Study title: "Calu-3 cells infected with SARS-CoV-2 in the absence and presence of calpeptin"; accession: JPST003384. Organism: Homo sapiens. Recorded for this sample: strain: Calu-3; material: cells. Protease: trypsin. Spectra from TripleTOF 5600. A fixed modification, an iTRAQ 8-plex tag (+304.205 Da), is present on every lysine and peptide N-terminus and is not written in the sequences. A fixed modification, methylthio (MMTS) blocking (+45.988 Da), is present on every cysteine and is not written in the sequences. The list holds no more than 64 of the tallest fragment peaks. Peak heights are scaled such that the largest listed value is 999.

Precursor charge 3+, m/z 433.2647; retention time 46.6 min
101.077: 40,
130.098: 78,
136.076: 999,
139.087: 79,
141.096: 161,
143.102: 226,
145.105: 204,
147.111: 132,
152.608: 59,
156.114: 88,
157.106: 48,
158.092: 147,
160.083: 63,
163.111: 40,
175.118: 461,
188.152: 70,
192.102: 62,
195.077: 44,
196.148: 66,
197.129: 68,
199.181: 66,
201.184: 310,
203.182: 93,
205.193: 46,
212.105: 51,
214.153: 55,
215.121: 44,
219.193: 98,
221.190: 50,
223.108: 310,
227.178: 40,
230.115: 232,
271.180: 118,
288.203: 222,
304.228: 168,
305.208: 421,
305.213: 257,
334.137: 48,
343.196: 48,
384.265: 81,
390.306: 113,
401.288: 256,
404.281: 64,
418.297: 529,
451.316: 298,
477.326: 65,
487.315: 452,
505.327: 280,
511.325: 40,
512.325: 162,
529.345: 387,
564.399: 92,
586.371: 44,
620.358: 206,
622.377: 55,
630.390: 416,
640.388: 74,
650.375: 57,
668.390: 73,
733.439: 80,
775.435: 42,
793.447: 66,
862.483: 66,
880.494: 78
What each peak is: 136.076 imm Y | 158.092 y1-17 | 175.118 y1 | 212.105 internal-TQ-18 | 230.115 internal-TQ | 271.180 y2-17 | 288.203 y2 | 305.213 tag ion | 343.196 internal-TQL | 384.265 y3-17 | 390.306 a1 | 401.288 y3 | 418.297 b1 | 487.315 b2-18 | 505.327 b2 | 512.325 y4-17 | 529.345 y4 | 630.390 y5 | 640.388 a3 | 650.375 b3-18 | 668.390 b3 | 775.435 y6-18 | 793.447 y6 | 862.483 y7-18 | 880.494 y7
Hits: {"LSYTQLLR": "firm"}
Chemical formula: C52[13C]7H100N15[15N]O16; Monoisotopic mass: 1296.7708 Da; Precursor error: +1.1 ppm; Bonds covered: 7 of 7; Protein: Plectin (PLEC, Q15149); Species: Homo sapiens; Precursor neutral mass: 1296.772 Da; Stretches of unproven order: none